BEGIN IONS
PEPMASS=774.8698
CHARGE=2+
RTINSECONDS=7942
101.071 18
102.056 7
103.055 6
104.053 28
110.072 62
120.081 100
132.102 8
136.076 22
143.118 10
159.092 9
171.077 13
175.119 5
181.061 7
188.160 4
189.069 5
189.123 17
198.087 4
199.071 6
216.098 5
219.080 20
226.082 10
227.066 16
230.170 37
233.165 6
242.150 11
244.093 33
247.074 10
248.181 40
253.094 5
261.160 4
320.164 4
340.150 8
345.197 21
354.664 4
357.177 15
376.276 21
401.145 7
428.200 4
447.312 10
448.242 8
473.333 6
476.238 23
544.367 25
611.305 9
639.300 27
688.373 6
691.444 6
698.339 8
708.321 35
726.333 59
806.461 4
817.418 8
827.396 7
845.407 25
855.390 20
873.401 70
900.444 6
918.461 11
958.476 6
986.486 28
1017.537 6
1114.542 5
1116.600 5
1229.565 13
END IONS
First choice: [+229.1629]-DMYSFLQDMGL (99%)
Formula: C66[13C]4H106N13[15N]O21S2
Monoisotopic mass: 1547.7203 Da
Error: +3.1 ppm
Source protein: Alpha-2-macroglobulin (A2M, Q7SIH1)
Organism: Bos taurus
Termini: one end was not made by the enzyme
Residues whose order the peaks leave open: none
Assigned peaks:
y1 132.102
y2 189.123
y3 320.164
b1 345.197
b2 476.238
b3 639.300
b4 726.333
b5 873.401
b6 986.486
b7 1114.542
b8 1229.565
b4-H2O 708.321
b5-H2O 855.390
a2 448.242
a3 611.305
a4 698.339
a5 845.407
MG internal 189.069
QD-CO internal 216.098
DM-CO internal 219.080
FL-CO internal 233.165
LQ internal 242.150
QD internal 244.093
DM internal 247.074
FL internal 261.160
LQD internal 357.177
immonium Q 101.071
immonium M 104.053
immonium F 120.081
immonium Y 136.076
tag ion 230.170

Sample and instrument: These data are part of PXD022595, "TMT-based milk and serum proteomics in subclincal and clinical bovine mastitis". Organism(s): Bos taurus. Sample details: material: serum. Protease: trypsin. The data come from Q Exactive.